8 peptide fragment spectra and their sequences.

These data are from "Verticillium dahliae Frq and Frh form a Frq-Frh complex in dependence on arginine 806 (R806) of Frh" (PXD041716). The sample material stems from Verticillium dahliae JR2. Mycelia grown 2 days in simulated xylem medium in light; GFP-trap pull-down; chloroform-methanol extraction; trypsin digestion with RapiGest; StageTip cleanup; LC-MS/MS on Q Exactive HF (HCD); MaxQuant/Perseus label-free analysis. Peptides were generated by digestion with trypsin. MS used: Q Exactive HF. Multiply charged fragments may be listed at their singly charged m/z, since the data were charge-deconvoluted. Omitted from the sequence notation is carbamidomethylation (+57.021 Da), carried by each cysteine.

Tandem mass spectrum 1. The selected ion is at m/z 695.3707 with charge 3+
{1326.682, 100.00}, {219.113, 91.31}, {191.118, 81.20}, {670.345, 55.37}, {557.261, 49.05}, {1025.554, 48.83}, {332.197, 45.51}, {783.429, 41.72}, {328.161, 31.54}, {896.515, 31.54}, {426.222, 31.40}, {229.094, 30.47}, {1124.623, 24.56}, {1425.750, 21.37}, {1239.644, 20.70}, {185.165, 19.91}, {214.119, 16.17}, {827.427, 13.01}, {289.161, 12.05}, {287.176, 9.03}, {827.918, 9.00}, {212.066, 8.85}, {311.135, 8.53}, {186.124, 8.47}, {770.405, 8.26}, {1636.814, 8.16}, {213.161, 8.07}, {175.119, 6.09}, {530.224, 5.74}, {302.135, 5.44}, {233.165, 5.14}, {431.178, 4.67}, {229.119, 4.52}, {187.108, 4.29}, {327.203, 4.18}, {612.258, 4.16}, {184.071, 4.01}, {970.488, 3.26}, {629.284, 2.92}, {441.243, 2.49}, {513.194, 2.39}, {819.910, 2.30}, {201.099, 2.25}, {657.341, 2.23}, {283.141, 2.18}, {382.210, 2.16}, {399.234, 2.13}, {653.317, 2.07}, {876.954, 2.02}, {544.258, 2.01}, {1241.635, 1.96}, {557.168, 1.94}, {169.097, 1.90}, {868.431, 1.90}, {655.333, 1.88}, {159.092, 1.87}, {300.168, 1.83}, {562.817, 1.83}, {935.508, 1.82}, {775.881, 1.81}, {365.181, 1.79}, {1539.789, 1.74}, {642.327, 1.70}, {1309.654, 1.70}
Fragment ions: int(VS-H2O) at 169.097, y1 at 175.119, int(LV-CO) at 185.165, int(VN-CO) at 186.124, int(VS) at 187.108, a2 at 191.118, b2-H2O at 201.099, int(LV) at 213.161, int(VN) at 214.119, b2 at 219.113, int(NN) at 229.094, int(VE) at 229.119, y2 at 289.161, int(VSD) at 302.135, int(LVN) at 327.203, int(VNN) at 328.161, b3 at 332.197, y3 at 426.222, int(SDVE) at 431.178, int(LVNN) at 441.243, y4 at 557.261, y9^2 at 562.817, b6-NH3 at 642.327, y5-NH3 at 653.317, y11-NH3^2 at 655.333, y5 at 670.345, y13^2 at 770.405, y6 at 783.429, y14^2 at 827.427, y15^2 at 876.954, y7 at 896.515, y8 at 1025.554, y9 at 1124.623, y10 at 1239.644, y11-NH3 at 1309.654, y11 at 1326.682, y12 at 1425.750, y13 at 1539.789, y14-NH3 at 1636.814
Possible identities: {"AFLVNNVSDVELLLMHNR": "99%"}
Mods: none

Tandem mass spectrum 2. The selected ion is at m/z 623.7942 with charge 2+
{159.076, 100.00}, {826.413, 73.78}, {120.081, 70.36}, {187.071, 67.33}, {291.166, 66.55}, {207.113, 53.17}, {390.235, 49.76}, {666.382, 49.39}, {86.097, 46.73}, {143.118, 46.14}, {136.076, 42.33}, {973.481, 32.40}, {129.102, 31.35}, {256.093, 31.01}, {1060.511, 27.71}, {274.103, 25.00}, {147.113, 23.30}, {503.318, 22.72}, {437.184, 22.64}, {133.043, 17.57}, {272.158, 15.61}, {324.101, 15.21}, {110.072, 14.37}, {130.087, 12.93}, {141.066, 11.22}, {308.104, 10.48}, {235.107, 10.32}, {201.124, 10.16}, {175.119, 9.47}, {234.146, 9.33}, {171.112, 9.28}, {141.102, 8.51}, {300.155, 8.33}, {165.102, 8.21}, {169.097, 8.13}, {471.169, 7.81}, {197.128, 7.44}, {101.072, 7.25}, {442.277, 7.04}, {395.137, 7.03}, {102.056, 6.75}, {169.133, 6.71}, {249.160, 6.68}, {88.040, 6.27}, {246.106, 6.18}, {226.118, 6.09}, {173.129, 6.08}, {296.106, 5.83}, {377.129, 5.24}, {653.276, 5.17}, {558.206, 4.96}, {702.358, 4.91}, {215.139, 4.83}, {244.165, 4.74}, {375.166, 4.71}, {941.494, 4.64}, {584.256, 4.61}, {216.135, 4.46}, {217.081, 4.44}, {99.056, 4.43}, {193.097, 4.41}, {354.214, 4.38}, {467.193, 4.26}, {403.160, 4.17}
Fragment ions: Imm-L/I at 86.097, a1 at 88.040, Imm-F at 120.081, y1-H2O at 129.102, y1-NH3 at 130.087, Imm-C(cam) at 133.043, Imm-Y at 136.076, y1 at 147.113, a2 at 159.076, b2 at 187.071, int(SF-CO) at 207.113, y2-H2O at 216.135, y2 at 234.146, int(SF) at 235.107, a3 at 246.106, b3-H2O at 256.093, b3 at 274.103, y3 at 291.166, int(CY-CO) at 296.106, int(FC) at 308.104, int(CY) at 324.101, int(SFC-H2O) at 377.129, y4 at 390.235, int(SFC) at 395.137, b4-H2O at 403.160, int(CYL) at 437.184, int(FCY) at 471.169, y5 at 503.318, int(SFCY) at 558.206, int(FCYL) at 584.256, y6 at 666.382, y7 at 826.413, y8 at 973.481, y9 at 1060.511
Possible identities: {"DASFCYLVGSK": "99%"}
Mods: only the fixed ones

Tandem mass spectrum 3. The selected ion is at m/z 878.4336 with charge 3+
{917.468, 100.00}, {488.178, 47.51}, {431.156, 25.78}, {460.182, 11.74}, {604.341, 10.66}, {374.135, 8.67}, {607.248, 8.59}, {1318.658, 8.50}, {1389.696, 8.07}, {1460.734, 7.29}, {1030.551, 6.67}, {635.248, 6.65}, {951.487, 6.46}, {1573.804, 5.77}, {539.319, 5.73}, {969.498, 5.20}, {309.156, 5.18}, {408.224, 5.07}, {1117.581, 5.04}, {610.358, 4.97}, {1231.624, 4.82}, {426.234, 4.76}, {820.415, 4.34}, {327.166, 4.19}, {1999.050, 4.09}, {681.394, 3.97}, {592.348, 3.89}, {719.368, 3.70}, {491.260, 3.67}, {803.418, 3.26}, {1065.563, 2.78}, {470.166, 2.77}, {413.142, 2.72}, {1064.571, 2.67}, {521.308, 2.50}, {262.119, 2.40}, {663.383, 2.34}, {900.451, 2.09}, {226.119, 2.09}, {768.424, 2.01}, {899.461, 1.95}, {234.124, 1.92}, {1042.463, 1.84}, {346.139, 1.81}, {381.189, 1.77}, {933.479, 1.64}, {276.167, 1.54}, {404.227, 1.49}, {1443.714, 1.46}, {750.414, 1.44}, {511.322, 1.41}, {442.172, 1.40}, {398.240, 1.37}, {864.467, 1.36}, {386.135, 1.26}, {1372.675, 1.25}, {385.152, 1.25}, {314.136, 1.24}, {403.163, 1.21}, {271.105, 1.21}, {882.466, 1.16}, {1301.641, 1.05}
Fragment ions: int(PAG) at 226.119, int(FGG) at 262.119, y2 at 276.167, int(PTD) at 314.136, int(PAGT) at 327.166, a3 at 346.139, b3 at 374.135, a4 at 403.163, y3 at 404.227, b4-H2O at 413.142, int(PAGTV) at 426.234, b4 at 431.156, a5 at 460.182, b5-H2O at 470.166, b5 at 488.178, y4 at 491.260, int(PAGTVL) at 539.319, y5 at 604.341, a6 at 607.248, b6 at 635.248, y6 at 719.368, y7 at 820.415, y8-H2O at 899.461, y8 at 917.468, y9 at 1030.551, b11-H2O at 1042.463, y10 at 1117.581, y11 at 1231.624, y12-NH3 at 1301.641, y12 at 1318.658, y13-NH3 at 1372.675, y13 at 1389.696, y14-NH3 at 1443.714, y14 at 1460.734, y15 at 1573.804, y20 at 1999.050
Possible identities: {"[Gln->pyro-Glu]-QDFGGFPAGTVLAASNSIPTDLSQTR": "99%"}
Mods: cyclisation to pyroglutamate on the N-terminus

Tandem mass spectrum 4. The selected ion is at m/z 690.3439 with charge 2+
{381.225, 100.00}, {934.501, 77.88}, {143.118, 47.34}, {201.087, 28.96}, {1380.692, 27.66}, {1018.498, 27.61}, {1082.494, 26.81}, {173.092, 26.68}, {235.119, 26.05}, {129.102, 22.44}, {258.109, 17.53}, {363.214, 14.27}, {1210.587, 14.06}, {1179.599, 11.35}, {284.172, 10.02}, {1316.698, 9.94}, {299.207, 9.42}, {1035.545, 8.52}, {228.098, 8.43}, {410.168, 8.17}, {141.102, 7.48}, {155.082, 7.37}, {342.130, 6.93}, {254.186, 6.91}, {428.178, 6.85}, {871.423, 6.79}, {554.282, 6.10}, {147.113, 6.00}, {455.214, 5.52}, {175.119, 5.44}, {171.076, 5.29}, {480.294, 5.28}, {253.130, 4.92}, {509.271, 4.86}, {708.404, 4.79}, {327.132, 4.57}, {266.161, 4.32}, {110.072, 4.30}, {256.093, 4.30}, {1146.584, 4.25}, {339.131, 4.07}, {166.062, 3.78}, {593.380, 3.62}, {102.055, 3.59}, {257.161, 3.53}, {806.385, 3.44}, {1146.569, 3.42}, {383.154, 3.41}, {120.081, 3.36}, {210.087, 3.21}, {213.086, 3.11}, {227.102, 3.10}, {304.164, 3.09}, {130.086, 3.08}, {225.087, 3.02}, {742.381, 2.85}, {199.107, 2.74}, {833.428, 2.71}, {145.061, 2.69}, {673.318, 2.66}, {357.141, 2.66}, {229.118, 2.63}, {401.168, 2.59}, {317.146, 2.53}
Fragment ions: Imm-E at 102.055, Imm-H at 110.072, y1-H2O at 129.102, y1-NH3 at 130.086, int(GS) at 145.061, y1 at 147.113, a2 at 173.092, int(TP) at 199.107, b2 at 201.087, int(PE) at 227.102, int(DL) at 229.118, int(PH) at 235.119, b3 at 258.109, y2-H2O at 266.161, y2 at 284.172, b4-H2O at 327.132, int(PED) at 342.130, y3-H2O at 363.214, y3 at 381.225, b5-H2O at 428.178, int(PEDL) at 455.214, y4 at 480.294, y9-H2O^2 at 509.271, int(PEDLV) at 554.282, y5 at 593.380, y6 at 708.404, y8 at 934.501, y9 at 1035.545, y11 at 1179.599
Possible identities: {"AEGSTPEDLVPHK": "99%"}
Mods: none

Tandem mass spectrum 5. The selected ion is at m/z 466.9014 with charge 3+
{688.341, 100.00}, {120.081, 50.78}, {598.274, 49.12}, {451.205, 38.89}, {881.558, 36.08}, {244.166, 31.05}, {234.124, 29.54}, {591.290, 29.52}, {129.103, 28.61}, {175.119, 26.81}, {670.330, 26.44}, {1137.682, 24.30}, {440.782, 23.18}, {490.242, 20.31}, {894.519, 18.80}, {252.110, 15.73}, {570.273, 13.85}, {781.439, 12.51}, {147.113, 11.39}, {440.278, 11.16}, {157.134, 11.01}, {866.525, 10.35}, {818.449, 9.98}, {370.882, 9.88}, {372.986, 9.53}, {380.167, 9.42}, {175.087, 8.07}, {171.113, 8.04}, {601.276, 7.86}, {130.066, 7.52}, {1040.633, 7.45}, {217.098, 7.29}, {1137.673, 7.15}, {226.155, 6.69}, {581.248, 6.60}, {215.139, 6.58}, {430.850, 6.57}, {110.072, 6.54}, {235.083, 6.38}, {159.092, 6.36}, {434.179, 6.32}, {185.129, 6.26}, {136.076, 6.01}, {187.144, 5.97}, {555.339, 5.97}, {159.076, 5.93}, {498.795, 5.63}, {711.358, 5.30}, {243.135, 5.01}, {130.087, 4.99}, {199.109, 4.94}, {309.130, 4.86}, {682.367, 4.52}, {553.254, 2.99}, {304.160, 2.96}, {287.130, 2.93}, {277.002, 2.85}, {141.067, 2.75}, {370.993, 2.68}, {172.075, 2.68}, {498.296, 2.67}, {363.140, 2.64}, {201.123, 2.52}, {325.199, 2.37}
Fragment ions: Imm-H at 110.072, Imm-F at 120.081, Imm-W at 159.092, int(PT-CO) at 171.113, y1 at 175.119, int(PT) at 199.109, b5-H2O^2 at 217.098, b2-NH3 at 235.083, b2 at 252.110, y2 at 304.160, b3 at 309.130, b4-NH3 at 363.140, b4 at 380.167, b5-NH3 at 434.179, b5 at 451.205, y3 at 490.242, b6-NH3 at 581.248, y4 at 591.290, b6 at 598.274, y5-H2O at 670.330, y5 at 688.341, b7 at 711.358
Possible identities: {"NHGAAFLPTWER": "99%"}
Mods: none

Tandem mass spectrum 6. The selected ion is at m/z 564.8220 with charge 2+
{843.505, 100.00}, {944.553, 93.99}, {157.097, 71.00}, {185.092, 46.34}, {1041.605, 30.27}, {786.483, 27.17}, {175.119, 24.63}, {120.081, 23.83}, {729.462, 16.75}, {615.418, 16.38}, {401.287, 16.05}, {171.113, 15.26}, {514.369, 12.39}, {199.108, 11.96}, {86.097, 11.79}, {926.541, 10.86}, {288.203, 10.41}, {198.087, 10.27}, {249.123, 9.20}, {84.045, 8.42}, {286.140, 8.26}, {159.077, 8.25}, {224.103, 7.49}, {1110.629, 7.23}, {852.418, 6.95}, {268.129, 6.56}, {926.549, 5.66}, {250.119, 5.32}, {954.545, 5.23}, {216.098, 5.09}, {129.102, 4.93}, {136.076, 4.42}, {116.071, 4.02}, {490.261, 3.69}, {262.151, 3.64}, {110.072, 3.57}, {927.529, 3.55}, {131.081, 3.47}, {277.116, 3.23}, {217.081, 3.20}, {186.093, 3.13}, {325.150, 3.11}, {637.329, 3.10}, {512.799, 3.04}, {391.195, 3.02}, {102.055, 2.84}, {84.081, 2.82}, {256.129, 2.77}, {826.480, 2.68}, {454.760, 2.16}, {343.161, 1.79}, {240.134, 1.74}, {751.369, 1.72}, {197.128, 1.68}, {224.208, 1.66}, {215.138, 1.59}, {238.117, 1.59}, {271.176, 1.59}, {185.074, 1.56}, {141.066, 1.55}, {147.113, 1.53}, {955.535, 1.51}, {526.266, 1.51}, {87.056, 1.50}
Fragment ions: Imm-L/I at 86.097, Imm-N at 87.056, int(TG-CO) at 131.081, int(TG-H2O) at 141.066, a2 at 157.097, int(TG) at 159.077, int(PT-CO) at 171.113, y1 at 175.119, b2 at 185.092, b2 M+1 at 186.093, int(TL-H2O) at 197.128, int(NT-H2O) at 198.087, int(PT) at 199.108, int(TL) at 215.138, int(NT) at 216.098, int(PTG-H2O) at 238.117, int(PTG) at 256.129, b3-H2O at 268.129, y2-NH3 at 271.176, b3 at 286.140, y2 at 288.203, b4-H2O at 325.150, b4 at 343.161, y3 at 401.287, y10-NH3^2 at 512.799, y4 at 514.369, y5 at 615.418, y6 at 729.462, y7 at 786.483, y8-NH3 at 826.480, y8 at 843.505, y9-H2O at 926.541, y9-NH3 at 927.529, y9 at 944.553, y10 at 1041.605
Possible identities: {"SPTGGNTLLLR": "99%"}
Mods: none; Taxon: Verticillium dahliae

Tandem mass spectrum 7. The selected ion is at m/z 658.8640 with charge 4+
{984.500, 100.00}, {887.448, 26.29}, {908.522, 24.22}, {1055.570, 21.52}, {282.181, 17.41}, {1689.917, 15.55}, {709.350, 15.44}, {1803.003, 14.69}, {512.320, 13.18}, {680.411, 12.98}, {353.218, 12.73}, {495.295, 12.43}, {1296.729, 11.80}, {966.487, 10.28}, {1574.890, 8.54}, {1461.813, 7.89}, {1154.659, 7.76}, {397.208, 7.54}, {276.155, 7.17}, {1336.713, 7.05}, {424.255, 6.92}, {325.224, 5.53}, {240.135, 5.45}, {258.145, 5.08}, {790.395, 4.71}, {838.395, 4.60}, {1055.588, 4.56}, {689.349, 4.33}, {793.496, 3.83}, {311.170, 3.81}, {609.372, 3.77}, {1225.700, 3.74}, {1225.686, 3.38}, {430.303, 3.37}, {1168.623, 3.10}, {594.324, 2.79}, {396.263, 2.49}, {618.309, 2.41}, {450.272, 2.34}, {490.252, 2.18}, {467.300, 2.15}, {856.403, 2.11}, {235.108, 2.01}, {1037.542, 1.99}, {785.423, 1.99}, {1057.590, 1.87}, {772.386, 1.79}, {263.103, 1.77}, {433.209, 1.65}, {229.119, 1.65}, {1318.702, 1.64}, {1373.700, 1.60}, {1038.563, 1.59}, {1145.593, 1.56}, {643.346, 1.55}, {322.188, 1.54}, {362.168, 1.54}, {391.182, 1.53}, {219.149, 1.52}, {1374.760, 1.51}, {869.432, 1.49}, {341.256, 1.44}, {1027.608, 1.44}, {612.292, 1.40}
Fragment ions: int(LD) at 229.119, int(DF-CO) at 235.108, int(AAP) at 240.135, y2-H2O at 258.145, int(DF) at 263.103, y2 at 276.155, int(PAL) at 282.181, int(AAPA) at 311.170, b3 at 341.256, int(APAL) at 353.218, y3 at 391.182, int(PALD) at 397.208, int(DFVA) at 433.209, int(PALAP) at 450.272, y4 at 490.252, b5-NH3 at 495.295, b5 at 512.320, int(PPTAQV) at 594.324, b6 at 609.372, y5 at 618.309, int(PALDFV) at 643.346, b7 at 680.411, y6 at 689.349, y7-H2O at 772.386, y7 at 790.395, b8 at 793.496, y8-H2O at 869.432, y8 at 887.448, b9 at 908.522, y9-H2O at 966.487, y9 at 984.500, b10-NH3 at 1038.563, b10 at 1055.588, b11 at 1154.659, y11 at 1168.623, b12 at 1225.700, b13 at 1296.729, y13-H2O at 1318.702, y13 at 1336.713
Possible identities: {"KLVGNPALDFVAAPALAPPTAQVDEK": "99%"}
Mods: none

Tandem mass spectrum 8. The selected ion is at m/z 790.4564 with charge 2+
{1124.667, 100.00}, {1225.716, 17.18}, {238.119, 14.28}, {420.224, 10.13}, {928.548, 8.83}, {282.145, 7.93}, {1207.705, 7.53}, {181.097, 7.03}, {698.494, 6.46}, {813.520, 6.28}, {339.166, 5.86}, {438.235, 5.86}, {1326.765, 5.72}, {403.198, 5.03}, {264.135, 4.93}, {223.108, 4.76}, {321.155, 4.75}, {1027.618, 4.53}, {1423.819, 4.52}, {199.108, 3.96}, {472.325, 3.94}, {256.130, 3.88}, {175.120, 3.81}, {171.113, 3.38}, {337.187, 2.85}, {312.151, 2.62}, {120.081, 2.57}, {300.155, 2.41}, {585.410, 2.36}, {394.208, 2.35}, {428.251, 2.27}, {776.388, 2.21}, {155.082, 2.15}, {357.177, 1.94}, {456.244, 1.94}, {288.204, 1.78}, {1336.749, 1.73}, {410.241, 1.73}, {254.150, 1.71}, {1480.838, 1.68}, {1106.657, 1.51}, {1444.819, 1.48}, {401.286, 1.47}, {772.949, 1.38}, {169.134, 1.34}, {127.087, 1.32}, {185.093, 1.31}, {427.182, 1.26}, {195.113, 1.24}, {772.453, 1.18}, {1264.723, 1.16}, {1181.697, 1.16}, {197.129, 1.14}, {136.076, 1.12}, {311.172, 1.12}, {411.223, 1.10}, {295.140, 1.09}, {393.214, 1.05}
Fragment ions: int(GP-CO) at 127.087, int(GP) at 155.082, int(PV-CO) at 169.134, int(PT-CO) at 171.113, y1 at 175.120, int(PT-H2O) at 181.097, int(PV) at 197.129, int(PT) at 199.108, int(GPT-H2O) at 238.119, b3 at 254.150, int(GPT) at 256.130, int(PTT-H2O) at 282.145, y2 at 288.204, int(PTT) at 300.155, b4-H2O at 337.187, int(GPTT) at 357.177, y3 at 401.286, int(PVDD) at 427.182, a5 at 428.251, b5-H2O at 438.235, b5 at 456.244, y4 at 472.325, y5 at 585.410, y6 at 698.494, y7 at 813.520, y8 at 928.548, y9 at 1027.618, y10-H2O at 1106.657, y10 at 1124.667, y11-H2O at 1207.705, y11 at 1225.716, y12 at 1326.765, y13 at 1423.819, y14 at 1480.838
Possible identities: {"VGPTTPVDDLLALLR": "99%"}
Mods: none